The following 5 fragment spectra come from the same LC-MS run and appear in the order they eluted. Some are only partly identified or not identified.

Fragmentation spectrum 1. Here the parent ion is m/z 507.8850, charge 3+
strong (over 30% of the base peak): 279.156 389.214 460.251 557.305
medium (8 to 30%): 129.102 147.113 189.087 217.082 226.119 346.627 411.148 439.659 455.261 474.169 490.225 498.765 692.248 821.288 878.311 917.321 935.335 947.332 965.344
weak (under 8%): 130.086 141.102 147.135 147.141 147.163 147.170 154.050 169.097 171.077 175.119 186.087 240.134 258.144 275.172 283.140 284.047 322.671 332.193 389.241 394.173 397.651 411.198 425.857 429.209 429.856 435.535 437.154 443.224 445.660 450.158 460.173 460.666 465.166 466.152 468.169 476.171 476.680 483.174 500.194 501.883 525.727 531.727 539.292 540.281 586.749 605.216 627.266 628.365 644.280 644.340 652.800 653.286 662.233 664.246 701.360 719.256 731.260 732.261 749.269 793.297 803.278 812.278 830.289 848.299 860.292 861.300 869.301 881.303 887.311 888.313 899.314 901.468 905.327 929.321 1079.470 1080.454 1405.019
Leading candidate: SEPQPEEGSPAGGQK with an aluminium ion in place of three protons (+23.958 Da); the site is not settled
Assignment confidence: 90%
From protein: DNA (cytosine-5)-methyltransferase 3A (DNMT3A, Q9Y6K1)
Interpreted peaks:
| m/z | ion |
|---|---|
| 129.10 | y1-H2O |
| 130.09 | y1-NH3 |
| 141.10 | internal PA-CO |
| 147.11 | y1 |
| 169.10 | internal PA |
| 186.09 | internal GQ |
| 189.09 | a2 |
| 217.08 | b2 |
| 226.12 | internal PQ |
| 258.14 | y2-NH3 |
| 275.17 | y2 |
| 279.16 | y6^2 |
| 283.14 | internal PAGG |
| 322.67 | y7^2 |
| 332.19 | y3 |
| 389.21 | y4 |
| 411.20 | internal PAGGQ |
| 443.22 | y5-NH3 |
| 460.25 | y5 |
| 476.17 | internal PQPE(al) |
| 501.88 | precursor-H2O^3 |
| 531.73 | y11-H2O^2 |
| 540.28 | y6-NH3 |
| 557.31 | y6 |
| 605.22 | internal PQPE(al)E |
| 644.28 | y13-H2O^2 |
| 644.34 | y7 |
| 653.29 | y13^2 |
| 662.23 | internal PQPE(al)EG |
| 692.25 | b6 |
| 701.36 | y8 |
| 793.30 | a7 |
| 803.28 | b7-H2O |
| 821.29 | b7 |
| 860.29 | b8-H2O |
| 878.31 | b8 |
| 947.33 | b9-H2O |
| 965.34 | b9 |
| 1080.45 | y11 |

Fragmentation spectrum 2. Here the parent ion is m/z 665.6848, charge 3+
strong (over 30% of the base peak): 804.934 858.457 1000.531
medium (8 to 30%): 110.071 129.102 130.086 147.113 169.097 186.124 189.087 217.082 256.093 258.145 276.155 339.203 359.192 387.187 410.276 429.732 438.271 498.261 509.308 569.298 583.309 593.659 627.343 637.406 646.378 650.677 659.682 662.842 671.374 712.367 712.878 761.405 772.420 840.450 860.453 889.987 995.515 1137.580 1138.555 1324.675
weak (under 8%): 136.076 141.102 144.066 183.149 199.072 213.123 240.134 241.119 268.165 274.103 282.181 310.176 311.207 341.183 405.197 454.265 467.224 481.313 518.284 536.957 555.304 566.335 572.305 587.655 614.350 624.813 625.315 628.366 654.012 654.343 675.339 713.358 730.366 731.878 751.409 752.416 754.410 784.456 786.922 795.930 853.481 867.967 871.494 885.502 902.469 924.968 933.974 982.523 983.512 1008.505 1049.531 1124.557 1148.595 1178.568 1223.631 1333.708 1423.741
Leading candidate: DTGIK(cam)VTVEHPDKLEEK
Assignment confidence: 90%
Error: +0.3 ppm
Share of listed intensity explained: 68%
Backbone bonds with an ion: 16 of 16
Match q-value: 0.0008
From protein: Maltose/maltodextrin-binding periplasmic protein (malE, P0AEX9)
Interpreted peaks:
| m/z | ion |
|---|---|
| 110.07 | imm(H) |
| 129.10 | y1-H2O |
| 130.09 | y1-NH3 |
| 147.11 | y1 |
| 189.09 | a2 |
| 199.07 | b2-H2O |
| 217.08 | b2 |
| 256.09 | b3-H2O |
| 258.15 | y2-H2O |
| 274.10 | b3 |
| 276.16 | y2 |
| 341.18 | internal PDK |
| 359.19 | a4 |
| 387.19 | b4 |
| 405.20 | y3 |
| 429.73 | y7^2 |
| 454.27 | internal PDKL |
| 467.22 | internal TVEH |
| 498.26 | y8^2 |
| 518.28 | y4 |
| 569.30 | b10^2 |
| 572.31 | b5 |
| 583.31 | internal PDKLE |
| 593.66 | y15^3 |
| 627.34 | y16^3 |
| 628.37 | y5-H2O |
| 646.38 | y5 |
| 654.34 | b6-NH3 |
| 659.68 | precursor-H2O^3 |
| 662.84 | y11^2 |
| 671.37 | b6 |
| 675.34 | b12^2 |
| 754.41 | b7-H2O |
| 761.41 | y6 |
| 772.42 | b7 |
| 786.92 | b14-H2O^2 |
| 795.93 | b14^2 |
| 804.93 | y13^2 |
| 840.45 | y7-H2O |
| 853.48 | b8-H2O |
| 858.46 | y7 |
| 860.45 | b15^2 |
| 871.49 | b8 |
| 889.99 | y15^2 |
| 924.97 | b16^2 |
| 982.52 | b9-H2O |
| 983.51 | b9-NH3 |
| 995.52 | y8 |
| 1000.53 | b9 |
| 1124.56 | y9 |
| 1137.58 | b10 |
| 1223.63 | y10 |
| 1324.68 | y11 |
| 1423.74 | y12 |

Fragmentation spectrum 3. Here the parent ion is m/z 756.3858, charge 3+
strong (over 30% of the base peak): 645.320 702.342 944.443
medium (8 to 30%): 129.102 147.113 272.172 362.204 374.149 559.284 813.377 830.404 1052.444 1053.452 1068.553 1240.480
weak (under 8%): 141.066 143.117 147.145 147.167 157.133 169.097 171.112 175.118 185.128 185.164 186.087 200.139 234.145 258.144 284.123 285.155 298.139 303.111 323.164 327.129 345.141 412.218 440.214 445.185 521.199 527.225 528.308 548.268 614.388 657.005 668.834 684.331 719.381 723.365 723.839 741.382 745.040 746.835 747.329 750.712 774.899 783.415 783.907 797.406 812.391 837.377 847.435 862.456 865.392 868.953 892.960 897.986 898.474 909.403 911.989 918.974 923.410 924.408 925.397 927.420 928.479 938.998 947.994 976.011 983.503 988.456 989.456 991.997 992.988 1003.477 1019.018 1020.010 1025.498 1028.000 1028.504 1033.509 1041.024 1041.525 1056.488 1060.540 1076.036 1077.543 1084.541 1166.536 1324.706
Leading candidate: KAKVIAGMNAVE(-h2o)ENQGPGESQK
Assignment confidence: 20%
Runners-up: KAKVIAGMNAVEE(-h2o)NQGPGESQK (confidence 15%); none of these (confidence 65%)
Same sequence; the site is what is uncertain.
Interpreted peaks (best match):
| m/z | ion |
|---|---|
| 129.10 | y1-H2O |
| 147.11 | y1 |
| 200.14 | b2 |
| 258.14 | y2-NH3 |
| 284.12 | internal PGE |
| 285.16 | internal NAV |
| 303.11 | internal GMN |
| 323.16 | y6^2 |
| 327.13 | internal ESQ-H2O |
| 345.14 | internal ESQ |
| 362.20 | y3 |
| 374.15 | internal AGMN |
| 548.27 | y5 |
| 645.32 | y6 |
| 684.33 | y7-H2O |
| 702.34 | y7 |
| 719.38 | b14^2 |
| 750.71 | precursor-NH3^3 |
| 774.90 | b15-NH3^2 |
| 783.42 | b15^2 |
| 812.39 | y8-H2O |
| 813.38 | y8-NH3 |
| 830.40 | y8 |
| 927.42 | y9-NH3 |
| 944.44 | y9 |
| 1025.50 | y20-H2O^2 |

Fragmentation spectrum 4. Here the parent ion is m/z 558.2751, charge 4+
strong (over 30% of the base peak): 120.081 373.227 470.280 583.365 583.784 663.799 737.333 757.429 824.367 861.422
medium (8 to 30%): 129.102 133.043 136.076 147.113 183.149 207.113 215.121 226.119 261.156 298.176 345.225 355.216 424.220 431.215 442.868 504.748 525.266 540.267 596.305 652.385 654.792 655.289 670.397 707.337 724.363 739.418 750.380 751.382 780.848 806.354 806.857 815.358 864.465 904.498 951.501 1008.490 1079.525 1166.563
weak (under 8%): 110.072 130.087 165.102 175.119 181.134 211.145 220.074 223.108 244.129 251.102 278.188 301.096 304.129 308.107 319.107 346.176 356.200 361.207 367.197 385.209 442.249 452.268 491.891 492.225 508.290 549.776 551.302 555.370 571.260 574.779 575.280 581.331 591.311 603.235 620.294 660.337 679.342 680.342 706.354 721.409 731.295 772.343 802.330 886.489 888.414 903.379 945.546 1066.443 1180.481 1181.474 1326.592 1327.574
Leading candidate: KLMPLSSFC(cam)SAFHQATYNK
Assignment confidence: 99%
Error: +0.1 ppm
Share of listed intensity explained: 78%
Backbone bonds with an ion: 16 of 18
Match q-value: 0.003
From protein: DNA (cytosine-5)-methyltransferase 3A (DNMT3A, Q9Y6K1)
Cleavage: one end was not made by the enzyme
Interpreted peaks:
| m/z | ion |
|---|---|
| 110.07 | imm(H) |
| 120.08 | imm(F) |
| 129.10 | y1-H2O |
| 130.09 | y1-NH3 |
| 133.04 | imm(C(cam)) |
| 136.08 | imm(Y) |
| 147.11 | y1 |
| 183.15 | internal PL-CO |
| 211.15 | internal PL |
| 244.13 | y2-NH3 |
| 261.16 | y2 |
| 298.18 | internal PLS |
| 301.10 | internal C(cam)SA-H2O |
| 308.11 | internal FC(cam) |
| 319.11 | internal C(cam)SA |
| 355.22 | b3-H2O |
| 356.20 | b3-NH3 |
| 373.23 | b3 |
| 385.21 | internal PLSS |
| 424.22 | y3 |
| 431.22 | y7^2 |
| 442.87 | y11^3 |
| 452.27 | b4-H2O |
| 470.28 | b4 |
| 491.89 | y12^3 |
| 492.23 | y12^3 13C |
| 504.75 | y8^2 |
| 525.27 | y4 |
| 540.27 | y9^2 |
| 555.37 | a5 |
| 574.78 | y10-H2O^2 |
| 575.28 | y10-H2O^2 13C |
| 583.37 | b5 |
| 583.78 | y10^2 |
| 596.31 | y5 |
| 652.39 | b6-H2O |
| 654.79 | y11-H2O^2 |
| 655.29 | y11-NH3^2 |
| 663.80 | y11^2 |
| 670.40 | b6 |
| 706.35 | y6-H2O |
| 707.34 | y6-NH3 |
| 724.36 | y6 |
| 737.33 | y12^2 |
| 739.42 | b7-H2O |
| 757.43 | b7 |
| 772.34 | y13-NH3^2 |
| 780.85 | y13^2 |
| 815.36 | y14-H2O^2 |
| 824.37 | y14^2 |
| 861.42 | y7 |
| 886.49 | b8-H2O |
| 904.50 | b8 |
| 1008.49 | y8 |
| 1079.53 | y9 |
| 1166.56 | y10 |
| 1326.59 | y11 |

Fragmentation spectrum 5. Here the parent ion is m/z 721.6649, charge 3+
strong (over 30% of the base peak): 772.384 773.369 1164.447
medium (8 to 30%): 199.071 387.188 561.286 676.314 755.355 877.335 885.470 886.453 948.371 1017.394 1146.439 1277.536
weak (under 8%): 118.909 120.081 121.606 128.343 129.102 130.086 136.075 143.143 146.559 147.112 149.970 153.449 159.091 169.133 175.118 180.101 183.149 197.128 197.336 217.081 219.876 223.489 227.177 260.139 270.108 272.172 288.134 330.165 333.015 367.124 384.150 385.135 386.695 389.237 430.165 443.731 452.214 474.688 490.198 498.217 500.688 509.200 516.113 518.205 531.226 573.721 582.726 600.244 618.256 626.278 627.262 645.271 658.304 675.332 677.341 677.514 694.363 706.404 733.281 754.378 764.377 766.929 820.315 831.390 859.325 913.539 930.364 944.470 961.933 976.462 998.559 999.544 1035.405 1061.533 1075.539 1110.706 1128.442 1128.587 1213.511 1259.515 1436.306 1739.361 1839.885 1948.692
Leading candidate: SPSM(ox)AQDSGASELLPN(deam)GDLEK
Assignment confidence: 75%
Runners-up: SP(ox)SMAQDSGASELLPN(deam)GDLEK (confidence 15%)
Same sequence; the site is what is uncertain.
From protein: DNA (cytosine-5)-methyltransferase 3A (DNMT3A, Q9Y6K1)
Interpreted peaks (best match):
| m/z | ion |
|---|---|
| 129.10 | y1-H2O |
| 130.09 | y1-NH3 |
| 147.11 | y1 |
| 199.07 | internal SE-H2O |
| 217.08 | internal SE |
| 227.18 | internal LL |
| 270.11 | internal PN(deam)G |
| 330.17 | internal SEL |
| 385.14 | internal PN(deam)GD |
| 387.19 | y7^2 |
| 389.24 | y3 |
| 443.73 | y8^2 |
| 490.20 | b5 |
| 498.22 | internal PN(deam)GDL |
| 531.23 | internal PSM(ox)AQ |
| 561.29 | y5 |
| 600.24 | b6-H2O |
| 618.26 | b6 |
| 627.26 | internal PN(deam)GDLE |
| 658.30 | y6-H2O |
| 676.31 | y6 |
| 733.28 | b7 |
| 755.36 | y7-H2O |
| 773.37 | y7 |
| 820.32 | b8 |
| 859.33 | b9-H2O |
| 877.34 | b9 |
| 886.45 | y8 |
| 930.36 | b10-H2O |
| 948.37 | b10 |
| 999.54 | y9 |
| 1017.39 | b11-H2O |
| 1035.41 | b11 |
| 1128.59 | y10 |
| 1146.44 | b12-H2O |
| 1164.45 | b12 |
| 1259.52 | b13-H2O |
| 1277.54 | b13 |

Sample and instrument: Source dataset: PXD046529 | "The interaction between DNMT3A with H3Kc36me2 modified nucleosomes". Sample species: Homo sapiens. Experimental condition: material: recombinant DNMT3A1 (1-427) in complex with H3Kc36me2 nucleosomes; treatment: EDC/sulfo-NHS cross-linking; extract: gel bands above DNMT3A1 1-427, tryptic digest. Cleavage enzyme: trypsin. The spectra were recorded on Orbitrap Fusion Lumos.